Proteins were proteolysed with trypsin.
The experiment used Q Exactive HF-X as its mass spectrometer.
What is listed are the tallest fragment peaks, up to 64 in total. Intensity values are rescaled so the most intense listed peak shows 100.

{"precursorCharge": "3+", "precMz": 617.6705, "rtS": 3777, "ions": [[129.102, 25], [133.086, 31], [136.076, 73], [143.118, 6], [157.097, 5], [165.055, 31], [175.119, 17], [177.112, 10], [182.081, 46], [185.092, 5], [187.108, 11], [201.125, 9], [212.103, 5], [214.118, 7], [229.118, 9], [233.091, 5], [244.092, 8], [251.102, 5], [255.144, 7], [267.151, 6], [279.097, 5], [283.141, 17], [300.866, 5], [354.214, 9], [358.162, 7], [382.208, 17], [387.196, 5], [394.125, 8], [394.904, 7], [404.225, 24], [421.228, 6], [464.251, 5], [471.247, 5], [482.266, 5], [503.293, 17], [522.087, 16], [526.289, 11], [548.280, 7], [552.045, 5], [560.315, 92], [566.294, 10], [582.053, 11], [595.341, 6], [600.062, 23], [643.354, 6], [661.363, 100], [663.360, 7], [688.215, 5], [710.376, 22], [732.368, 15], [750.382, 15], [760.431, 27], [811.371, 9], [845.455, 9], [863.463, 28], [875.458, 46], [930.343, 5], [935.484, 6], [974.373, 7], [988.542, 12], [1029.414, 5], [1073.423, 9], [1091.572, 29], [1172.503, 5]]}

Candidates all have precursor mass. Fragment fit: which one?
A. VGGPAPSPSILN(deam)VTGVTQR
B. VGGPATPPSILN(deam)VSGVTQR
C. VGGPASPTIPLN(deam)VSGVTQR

A
The b and y ion matches total 16 for A, 7 for B and 9 for C.

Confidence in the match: firm, 99%
Marked peaks:
129.102: a2
157.097: b2
175.119: y1
185.092: internal PS
201.125: internal SI
212.103: internal GGP
214.118: b3
229.118: internal LN(deam)
283.141: internal GGPA
354.214: a5
382.208: b5
387.196: y3-NH3
404.225: y3
503.293: y4
526.289: internal PSILN(deam)
548.280: b7-H2O
560.315: y5
566.294: b7
595.341: internal PSPSIL
643.354: y12 2+
661.363: y6
732.368: b9-H2O
750.382: b9
760.431: y7
845.455: b10-H2O
863.463: b10
875.458: y8
988.542: y9
1091.572: b12